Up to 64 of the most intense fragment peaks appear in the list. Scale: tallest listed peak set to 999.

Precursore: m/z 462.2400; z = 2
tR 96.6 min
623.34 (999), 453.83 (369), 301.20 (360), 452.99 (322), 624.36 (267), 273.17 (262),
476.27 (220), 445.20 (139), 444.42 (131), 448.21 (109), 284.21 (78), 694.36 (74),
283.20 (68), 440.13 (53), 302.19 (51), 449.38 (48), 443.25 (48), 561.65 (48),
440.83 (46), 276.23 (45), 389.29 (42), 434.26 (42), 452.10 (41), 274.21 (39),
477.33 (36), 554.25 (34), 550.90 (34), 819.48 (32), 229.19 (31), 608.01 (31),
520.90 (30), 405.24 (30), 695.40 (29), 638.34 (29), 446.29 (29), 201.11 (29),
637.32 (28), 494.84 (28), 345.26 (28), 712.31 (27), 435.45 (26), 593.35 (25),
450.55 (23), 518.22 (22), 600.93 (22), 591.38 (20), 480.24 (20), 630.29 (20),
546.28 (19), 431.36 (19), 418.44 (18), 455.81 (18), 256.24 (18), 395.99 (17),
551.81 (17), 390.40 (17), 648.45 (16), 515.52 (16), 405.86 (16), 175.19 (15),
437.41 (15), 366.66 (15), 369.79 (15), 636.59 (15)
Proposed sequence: NWFSLTR (confident)
Mods: none
Elemental formula: C43H62N12O11
Intensity explained: 60%
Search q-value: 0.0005
Source protein: Receptor ligand binding region domain-containing protein (A0A8W8KBL8)
Position in protein: 181-187
Taxon: Magallana gigas
Neutral mass: 922.465 Da
Residues the ladder does not order: none
Annotated peaks: 175.19: y1 | 273.17: a2 | 276.23: y2 | 283.20: b2-H2O | 284.21: b2-NH3 | 301.20: b2 | 389.29: y3 | 405.24: y6²⁺ | 448.21: b3 | 452.99: precursor-H2O²⁺ | 476.27: y4 | 477.33: y4 M+1 | 518.22: b4-NH3 | 623.34: y5 | 624.36: y5 M+1

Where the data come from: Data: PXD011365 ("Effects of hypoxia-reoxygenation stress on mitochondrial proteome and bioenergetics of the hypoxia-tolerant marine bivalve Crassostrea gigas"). Derived from Magallana gigas. Experimental condition: material: gill mitochondria; extract: phosphoprotein-enriched mitochondrial proteins. Protein cleavage by trypsin. Fragmentation technique: CID. Fragment tolerance: 0.5 m/z.